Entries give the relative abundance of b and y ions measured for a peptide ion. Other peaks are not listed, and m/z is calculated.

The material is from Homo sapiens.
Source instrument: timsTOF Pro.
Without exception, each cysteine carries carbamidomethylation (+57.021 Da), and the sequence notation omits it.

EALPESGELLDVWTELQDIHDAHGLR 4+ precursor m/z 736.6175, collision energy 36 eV
345.224, Intensität 32 = y3
403.207, Intensität 36 = y7++
482.283, Intensität 22 = y4
540.266, Intensität 24 = b5
553.320, Intensität 25 = y5
637.834, Intensität 81 = y11++
668.347, Intensität 26 = y6
702.355, Intensität 34 = y12++
752.879, Intensität 100 = y13++
805.406, Intensität 65 = y7
813.362, Intensität 51 = b8
845.918, Intensität 35 = y14++
895.453, Intensität 31 = y15++
918.490, Intensität 34 = y8
926.447, Intensität 9 = b9
952.966, Intensität 45 = y16++
1009.508, Intensität 22 = y17++
1033.517, Intensität 14 = y9
1039.531, Intensität 30 = b10
1066.050, Intensität 30 = y18++
1154.558, Intensität 33 = b11
1161.576, Intensität 19 = y10
1267.120, Intensität 29 = y22++
1274.660, Intensität 9 = y11

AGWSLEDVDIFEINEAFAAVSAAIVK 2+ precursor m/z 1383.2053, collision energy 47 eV
515.261, Intensität 42 = b5
588.372, Intensität 62 = y6
976.583, Intensität 97 = y10
1233.579, Intensität 45 = b11
1475.705, Intensität 100 = b13

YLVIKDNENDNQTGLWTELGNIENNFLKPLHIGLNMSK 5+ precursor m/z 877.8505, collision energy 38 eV
277.155, Intensität 61 = b2
376.223, Intensität 92 = b3
381.713, Intensität 60 = y7++
479.228, Intensität 69 = y4
555.310, Intensität 56 = y10++
592.312, Intensität 53 = y5
617.402, Intensität 22 = b5
619.358, Intensität 8 = y11++
649.334, Intensität 45 = y6
659.817, Intensität 49 = b11++
675.900, Intensität 88 = y12++
723.847, Intensität 7 = b12++
732.429, Intensität 17 = b6
749.434, Intensität 66 = y13++
762.418, Intensität 13 = y7
774.370, Intensität 67 = b13++
846.472, Intensität 7 = b7
863.477, Intensität 62 = y15++
899.477, Intensität 28 = y8
927.998, Intensität 64 = y16++
975.515, Intensität 37 = b8
984.540, Intensität 67 = y17++
1002.987, Intensität 100 = b17++
1041.562, Intensität 15 = y18++
1070.073, Intensität 65 = y19++
1109.614, Intensität 31 = y10
1191.136, Intensität 49 = y21++
1204.584, Intensität 26 = b10
1209.582, Intensität 51 = b21++
1241.660, Intensität 56 = y22++
1334.699, Intensität 44 = y23++

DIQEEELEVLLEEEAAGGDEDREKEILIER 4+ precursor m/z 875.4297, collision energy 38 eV
615.262, Intensität 15 = b5
643.414, Intensität 39 = y5
801.410, Intensität 69 = y13++
829.921, Intensität 95 = y14++
865.439, Intensität 6 = y15++
900.958, Intensität 46 = y16++
965.479, Intensität 37 = y17++
986.431, Intensität 39 = b8
1030.000, Intensität 26 = y18++
1085.500, Intensität 35 = b9
1094.522, Intensität 43 = y19++
1151.064, Intensität 100 = y20++

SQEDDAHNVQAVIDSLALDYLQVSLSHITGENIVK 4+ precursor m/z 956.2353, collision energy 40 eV
345.140, Intensität 80 = b3
449.170, Intensität 58 = b8++
562.734, Intensität 41 = b10++
598.252, Intensität 76 = b11++
647.787, Intensität 70 = b12++
659.372, Intensität 71 = y6
760.420, Intensität 20 = y7
805.358, Intensität 69 = b15++
819.465, Intensität 8 = y15++
958.510, Intensität 100 = y17++
1015.052, Intensität 59 = y18++
1050.570, Intensität 66 = y19++
1097.595, Intensität 34 = y10
1107.112, Intensität 43 = y20++
1124.460, Intensität 51 = b10
1195.497, Intensität 63 = b11